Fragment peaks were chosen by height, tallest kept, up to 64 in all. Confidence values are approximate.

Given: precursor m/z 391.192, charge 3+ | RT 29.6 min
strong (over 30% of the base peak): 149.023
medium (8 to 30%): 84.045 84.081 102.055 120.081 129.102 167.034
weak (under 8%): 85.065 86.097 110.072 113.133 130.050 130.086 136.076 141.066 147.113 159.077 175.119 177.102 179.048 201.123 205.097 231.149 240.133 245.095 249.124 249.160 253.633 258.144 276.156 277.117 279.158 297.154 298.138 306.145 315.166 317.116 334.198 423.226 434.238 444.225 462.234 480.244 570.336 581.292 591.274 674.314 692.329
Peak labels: 147.113: y1 +K | 276.156: y2 +E | 423.226: y3 +F | 480.244: y4 +G | 581.292: y5 +T | 315.166: b3 +KGE | 462.234: b4 +F | 591.274: b5 +E | 692.329: b6 +T | 129.102: y1-18 | 130.086: y1-17 | 258.144: y2-18 | 297.154: b3-18 | 298.138: b3-17 | 444.225: b4-18 | 674.314: b6-18 | 434.238: a4 | 306.145: internal TGF | 84.045: immonium E-18 | 84.081: immonium K-17 | 102.055: immonium E | 120.081: immonium F
Ranked matches:
1) KGEFETGFEK (0.99)
Modified residues: none
Molecular formula: C53H78N12O18
Calculated mass: 1170.5557 Da
Bonds covered: 7 of 9

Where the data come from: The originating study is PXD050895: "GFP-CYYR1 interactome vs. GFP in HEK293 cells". Taxon: Homo sapiens. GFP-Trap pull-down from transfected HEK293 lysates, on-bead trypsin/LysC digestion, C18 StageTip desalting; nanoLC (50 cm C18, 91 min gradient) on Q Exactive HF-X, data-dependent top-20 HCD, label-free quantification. Sample conditions: strain: HEK293; material: cell lysate; extract: GFP-Trap affinity pull-down. Cleaved with trypsin. Acquisition details: instrument Q Exactive HF-X, fragmentation HCD.